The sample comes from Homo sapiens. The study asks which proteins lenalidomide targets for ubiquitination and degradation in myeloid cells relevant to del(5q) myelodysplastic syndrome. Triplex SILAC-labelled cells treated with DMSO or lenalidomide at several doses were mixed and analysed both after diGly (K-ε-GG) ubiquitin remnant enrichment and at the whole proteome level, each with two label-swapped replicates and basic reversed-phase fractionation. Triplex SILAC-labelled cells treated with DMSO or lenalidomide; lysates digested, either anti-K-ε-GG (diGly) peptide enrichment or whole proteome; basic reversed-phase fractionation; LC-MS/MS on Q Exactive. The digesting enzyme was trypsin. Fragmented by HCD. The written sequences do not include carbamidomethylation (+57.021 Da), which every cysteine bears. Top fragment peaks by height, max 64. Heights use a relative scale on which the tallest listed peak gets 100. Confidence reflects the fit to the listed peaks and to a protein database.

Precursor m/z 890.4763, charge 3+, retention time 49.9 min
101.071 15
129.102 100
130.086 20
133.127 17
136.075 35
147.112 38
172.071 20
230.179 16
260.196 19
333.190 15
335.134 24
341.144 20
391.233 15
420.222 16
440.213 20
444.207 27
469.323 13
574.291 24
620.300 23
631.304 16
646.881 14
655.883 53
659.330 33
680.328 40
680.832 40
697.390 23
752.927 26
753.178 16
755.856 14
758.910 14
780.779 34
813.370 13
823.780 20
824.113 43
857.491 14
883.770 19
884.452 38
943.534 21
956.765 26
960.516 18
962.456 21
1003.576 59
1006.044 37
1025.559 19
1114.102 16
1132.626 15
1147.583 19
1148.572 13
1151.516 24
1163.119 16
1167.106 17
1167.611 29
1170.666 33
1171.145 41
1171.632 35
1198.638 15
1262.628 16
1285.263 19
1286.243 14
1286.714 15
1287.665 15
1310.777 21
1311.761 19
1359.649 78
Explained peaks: 147.112 y1 +K, 333.190 y2 +W, 420.222 y3 +S, 620.300 y5 +AE, 962.456 y8 +QVD, 1147.583 y10 +GK, 574.291 y10²⁺, 1359.649 y12 +PD, 680.328 y12²⁺, 1006.044 y18²⁺, 823.780 y22³⁺, 444.207 b4, 659.330 b6 +SK, 1310.777 b12, 655.883 b12²⁺, 1025.559 b19²⁺, 129.102 y1-H2O, 130.086 y1-NH3, 646.881 b12-H2O²⁺, 752.927 b14-H2O²⁺, 101.071 imm(Q), 680.832 y12²⁺ 13C, 824.113 y22³⁺ 13C
Sequences that fit:
#1 AEKDSKPIKVTLPDGKQVDAESWK [fairly confident]
Modifications: none
Molecular formula: C118H193N31O39
Theoretical neutral mass: 2668.4072 Da
Source protein: Threonine--tRNA ligase 1, cytoplasmic (TARS1, P26639)
Location: 76-99
Taxon: Homo sapiens